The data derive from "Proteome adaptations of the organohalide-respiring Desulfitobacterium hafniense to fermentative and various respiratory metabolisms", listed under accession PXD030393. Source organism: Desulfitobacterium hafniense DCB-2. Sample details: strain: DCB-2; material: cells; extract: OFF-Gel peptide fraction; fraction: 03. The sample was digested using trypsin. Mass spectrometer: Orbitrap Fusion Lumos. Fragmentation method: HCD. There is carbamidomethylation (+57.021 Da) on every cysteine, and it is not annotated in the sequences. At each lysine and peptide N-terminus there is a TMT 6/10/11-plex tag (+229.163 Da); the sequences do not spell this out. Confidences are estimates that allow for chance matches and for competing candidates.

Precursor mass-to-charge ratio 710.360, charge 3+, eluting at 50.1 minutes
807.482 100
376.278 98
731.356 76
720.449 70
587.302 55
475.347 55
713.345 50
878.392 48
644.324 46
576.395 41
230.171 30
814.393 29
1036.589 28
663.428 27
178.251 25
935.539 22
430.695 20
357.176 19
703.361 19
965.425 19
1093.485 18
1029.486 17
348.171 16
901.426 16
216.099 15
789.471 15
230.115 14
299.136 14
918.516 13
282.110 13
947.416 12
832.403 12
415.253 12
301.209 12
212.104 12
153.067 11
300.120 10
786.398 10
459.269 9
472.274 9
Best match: ANGDGSM(ox)SQTQSGSTVK (confidence 0.99)
Calculated mass: 2128.0472 Da
Share of listed intensity explained: 87%
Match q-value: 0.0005
Protein: Protease 1 (P15636)
Residues: 295-311
Species: Achromobacter lyticus
Observed mass: 2128.058 Da
Peak annotations:
- 807.48: y6
- 376.28: y1
- 731.36: b6
- 720.45: y5
- 587.30: b4
- 475.35: y2
- 713.35: b6-H2O
- 878.39: b7
- 644.32: b5
- 576.40: y3
- 230.17: tag ion
- 814.39: b7-CH4SO
- 1036.59: y8
- 663.43: y4
- 935.54: y7
- 703.36: a6
- 965.43: b8
- 1093.49: b9
- 1029.49: b9-CH4SO
- 901.43: b8-CH4SO
- 216.10: int SQ
- 789.47: y6-H2O
- 230.12: int QT
- 918.52: y7-NH3
- 947.42: b8-H2O
- 415.25: b2
- 301.21: b1
- 212.10: int QT-H2O
- 459.27: y7-H2O 2+
- 472.27: b3